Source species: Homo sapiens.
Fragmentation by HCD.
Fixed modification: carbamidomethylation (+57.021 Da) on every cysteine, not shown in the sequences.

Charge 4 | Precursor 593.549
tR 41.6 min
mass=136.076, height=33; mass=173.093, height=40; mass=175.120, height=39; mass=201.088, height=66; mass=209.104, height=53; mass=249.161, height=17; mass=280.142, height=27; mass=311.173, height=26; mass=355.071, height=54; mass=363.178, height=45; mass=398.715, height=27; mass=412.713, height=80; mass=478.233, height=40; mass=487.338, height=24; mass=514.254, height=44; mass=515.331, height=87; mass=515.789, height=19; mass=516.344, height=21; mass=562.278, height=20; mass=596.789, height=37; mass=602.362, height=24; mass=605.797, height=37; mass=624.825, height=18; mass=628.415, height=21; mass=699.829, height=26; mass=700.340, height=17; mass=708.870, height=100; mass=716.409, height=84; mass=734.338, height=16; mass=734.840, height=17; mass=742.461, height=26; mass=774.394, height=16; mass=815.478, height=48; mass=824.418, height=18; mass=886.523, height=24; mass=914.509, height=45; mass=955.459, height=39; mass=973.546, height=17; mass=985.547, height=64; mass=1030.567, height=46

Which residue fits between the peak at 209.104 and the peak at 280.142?
Observed 71.038, residue mass 71.037, matched to alanine (A).

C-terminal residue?
R (arginine).

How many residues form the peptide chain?
Its length is 23 residues.

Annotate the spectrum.
175.120 [y1], 209.104 [b2], 280.142 [b3], 311.173 [internal-PNV], 363.178 [b7++], 412.713 [b8++], 478.233 [b9++], 487.338 [y4], 514.254 [b5], 515.789 [y10++], 562.278 [b11++], 596.789 [b12-H2O++], 602.362 [y5], 605.797 [b12++], 624.825 [y12++], 699.829 [b14++], 708.870 [y14++], 716.409 [y6], 734.338 [b15-H2O++], 734.840 [b15-H2O++ M+1], 774.394 [y15++], 815.478 [y7], 824.418 [b8], 886.523 [y8], 955.459 [b9], 973.546 [y9], 1030.567 [y10]

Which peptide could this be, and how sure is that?
AHAPHPNVMPASMGSAVNDALKR [0.99]

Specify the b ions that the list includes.
b2, b3, b5, b7, b8, b9, b11, b12 and b14.

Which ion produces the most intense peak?
The signal at m/z 708.870 is annotated y14++: the last 14 residues (PASMGSAVNDALKR), charge 2+.

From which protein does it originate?
Homeobox protein Meis2 (MEIS2, O14770), residues 53 to 75.